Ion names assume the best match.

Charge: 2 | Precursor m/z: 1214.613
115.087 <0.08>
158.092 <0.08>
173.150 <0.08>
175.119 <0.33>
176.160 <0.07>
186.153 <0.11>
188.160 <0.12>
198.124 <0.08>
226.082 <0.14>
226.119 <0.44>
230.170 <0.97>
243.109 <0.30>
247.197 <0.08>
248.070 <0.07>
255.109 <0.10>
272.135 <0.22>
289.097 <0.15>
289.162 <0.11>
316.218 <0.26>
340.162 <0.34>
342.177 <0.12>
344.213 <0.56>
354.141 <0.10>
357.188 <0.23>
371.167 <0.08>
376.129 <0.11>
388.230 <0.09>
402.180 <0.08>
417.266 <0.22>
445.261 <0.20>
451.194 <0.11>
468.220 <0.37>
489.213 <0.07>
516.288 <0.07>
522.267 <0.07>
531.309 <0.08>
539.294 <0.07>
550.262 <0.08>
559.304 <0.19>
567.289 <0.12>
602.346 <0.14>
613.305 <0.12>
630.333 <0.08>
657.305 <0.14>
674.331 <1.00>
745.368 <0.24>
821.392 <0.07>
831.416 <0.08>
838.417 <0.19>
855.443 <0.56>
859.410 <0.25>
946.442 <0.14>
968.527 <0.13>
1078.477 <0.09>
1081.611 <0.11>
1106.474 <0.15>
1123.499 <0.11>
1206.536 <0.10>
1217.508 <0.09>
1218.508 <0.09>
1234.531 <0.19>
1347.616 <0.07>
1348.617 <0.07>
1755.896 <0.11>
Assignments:
* 175.119 = y1 +R
* 289.162 = y2 +N
* 388.230 = y3 +V
* 516.288 = y4 +Q
* 630.333 = y5 +N
* 855.443 = y7 +PQ
* 968.527 = y8 +I
* 1081.611 = y9 +I
* 344.213 = b1 +(+229.16)-N
* 445.261 = b2 +T
* 559.304 = b3 +N
* 674.331 = b4 +D
* 745.368 = b5 +A
* 859.410 = b6 +N
* 946.442 = b7 +S
* 1106.474 = b8 +C(+57.02)
* 1234.531 = b9 +Q
* 1347.616 = b10 +I
* 158.092 = y1-NH3
* 272.135 = y2-NH3
* 613.305 = y5-NH3
* 838.417 = y7-NH3
* 657.305 = b4-NH3
* 1217.508 = b9-NH3
* 316.218 = a1
* 417.266 = a2
* 531.309 = a3
* 831.416 = a6
* 1078.477 = a8
* 1206.536 = a9
* 198.124 = int PQ-CO
* 226.119 = int PQ
* 243.109 = int QN
* 248.070 = int SC(+57.02)
* 289.097 = int C(+57.02)Q
* 340.162 = int PQN
* 342.177 = int NQV
* 371.167 = int QNQ
* 376.129 = int SC(+57.02)Q
* 402.180 = int C(+57.02)QI
* 468.220 = int PQNQ
* 489.213 = int SC(+57.02)QI
* 567.289 = int PQNQV
* 230.170 = intact tag
* 1218.508 = b9-NH3+i
* 1348.617 = b10+i
Best candidate: (+229.16)-NTNDANSC(+57.02)QIIIPQNQVNR
Match confidence: confident, 99%
Mods: a TMT 6/10/11-plex tag on the N-terminus and carbamidomethylation on C8 | Cleavages seen: 17 of 18 | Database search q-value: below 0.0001 | Stretches of unproven order: P13-Q14

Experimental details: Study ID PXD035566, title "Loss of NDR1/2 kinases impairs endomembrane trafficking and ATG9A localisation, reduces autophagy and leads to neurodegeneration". The biological source of the sample is Mus musculus. Sample details: strain: C57BL/6J background; material: hippocampus; time: postnatal day 20; extract: total proteome (phospho-enrichment flow-through), high-pH reversed-phase fraction; tmt mix: 5 control and 5 Ndr1/2 double knockout hippocampi; fraction: high-pH fraction 4. Protein cleavage by trypsin. Data were collected with HCD fragmentation on Orbitrap Eclipse.